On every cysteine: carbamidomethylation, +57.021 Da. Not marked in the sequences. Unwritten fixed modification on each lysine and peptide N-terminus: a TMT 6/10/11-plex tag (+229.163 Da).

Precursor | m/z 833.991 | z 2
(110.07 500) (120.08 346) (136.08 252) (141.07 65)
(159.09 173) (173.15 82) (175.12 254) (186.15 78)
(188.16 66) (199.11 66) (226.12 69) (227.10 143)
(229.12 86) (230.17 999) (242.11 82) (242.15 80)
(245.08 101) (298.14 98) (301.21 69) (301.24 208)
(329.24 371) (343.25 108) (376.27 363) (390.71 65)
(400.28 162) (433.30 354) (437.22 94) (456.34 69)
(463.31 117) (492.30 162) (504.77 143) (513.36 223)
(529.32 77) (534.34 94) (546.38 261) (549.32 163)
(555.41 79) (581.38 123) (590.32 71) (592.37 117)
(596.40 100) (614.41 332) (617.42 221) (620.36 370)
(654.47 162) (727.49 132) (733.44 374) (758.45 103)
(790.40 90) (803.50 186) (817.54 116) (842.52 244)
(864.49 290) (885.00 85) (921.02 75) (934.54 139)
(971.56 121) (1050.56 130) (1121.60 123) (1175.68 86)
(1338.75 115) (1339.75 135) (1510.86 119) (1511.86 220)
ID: VYGALMWALGK, confident, 99%
Modifications: only the fixed ones
Molecular formula: C74[13C]8H129N15[15N]2O17S
Calculated monoisotopic mass: 1665.9682 Da
Intensity explained: 51%
Backbone bonds with an ion: 10 of 10
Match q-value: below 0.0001
Source protein: EH domain-containing protein 2 (Ehd2, Q8BH64)
Residues: 232-242
Organism: Mus musculus
Ions assigned: 136.08 -> Imm-Y, 159.09 -> Imm-W, 230.17 -> intact tag, 242.15 -> internal-GAL, 301.24 -> a1, 329.24 -> b1, 376.27 -> y1, 433.30 -> y2, 492.30 -> b2, 546.38 -> y3, 549.32 -> b3, 592.37 -> a4, 617.42 -> y4, 620.36 -> b4, 733.44 -> b5, 803.50 -> y5, 864.49 -> b6, 934.54 -> y6, 1050.56 -> b7, 1121.60 -> b8, 1175.68 -> y9, 1338.75 -> y10, 1339.75 -> y10 M+1

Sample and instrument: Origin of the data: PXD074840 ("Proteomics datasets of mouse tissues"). Sample source (organism): Mus musculus. Tissue-resolved proteome and N-glycoproteome atlas of adult male and female C57BL/6N mice across many tissues. Each tissue was analysed as a TMT 11-plex set of five males and five females plus a pooled reference. Recorded for this sample: strain: C57BL/6N; sex: male and female mixed in TMT set. For digestion, trypsin was used. Spectra were recorded on Orbitrap Exploris 240 using HCD fragmentation.